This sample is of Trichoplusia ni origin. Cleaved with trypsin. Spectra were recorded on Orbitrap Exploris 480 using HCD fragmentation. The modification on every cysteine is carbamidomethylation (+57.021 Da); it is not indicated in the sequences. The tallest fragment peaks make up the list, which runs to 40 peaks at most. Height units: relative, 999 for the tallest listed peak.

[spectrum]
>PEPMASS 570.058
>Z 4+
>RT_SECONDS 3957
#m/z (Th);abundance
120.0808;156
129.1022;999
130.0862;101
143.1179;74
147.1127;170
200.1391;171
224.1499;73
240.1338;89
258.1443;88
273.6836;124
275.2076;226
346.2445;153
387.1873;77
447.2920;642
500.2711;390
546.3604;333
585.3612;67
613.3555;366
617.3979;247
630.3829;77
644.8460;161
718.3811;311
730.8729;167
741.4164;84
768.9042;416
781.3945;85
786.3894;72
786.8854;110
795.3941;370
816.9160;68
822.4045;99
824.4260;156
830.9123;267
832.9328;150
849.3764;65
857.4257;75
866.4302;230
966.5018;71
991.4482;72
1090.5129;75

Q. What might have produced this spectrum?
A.
1. KEELLQTFAREDEAAVTAKK: very strong

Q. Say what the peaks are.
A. 147.1127 y1, 275.2076 y2, 346.2445 y3, 447.2920 y4, 224.1499 y4^2, 546.3604 y5, 273.6836 y5^2, 617.3979 y6, 644.8460 y12^2, 718.3811 y13^2, 768.9042 y14^2, 832.9328 y15^2, 258.1443 b2, 387.1873 b3, 500.2711 b4, 613.3555 b5, 741.4164 b6, 730.8729 b12^2, 795.3941 b13^2, 830.9123 b14^2, 866.4302 b15^2, 129.1022 y1-18, 130.0862 y1-17, 824.4260 y15-17^2, 240.1338 b2-18, 786.3894 b13-18^2, 786.8854 b13-17^2, 822.4045 b14-17^2, 857.4257 b15-18^2, 585.3612 a5, 200.1391 int(AK), 120.0808 imm F

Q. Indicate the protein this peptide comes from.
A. Ribosomal protein L19 (LOC113496638, A0A7E5VTX2), residues 181 to 200.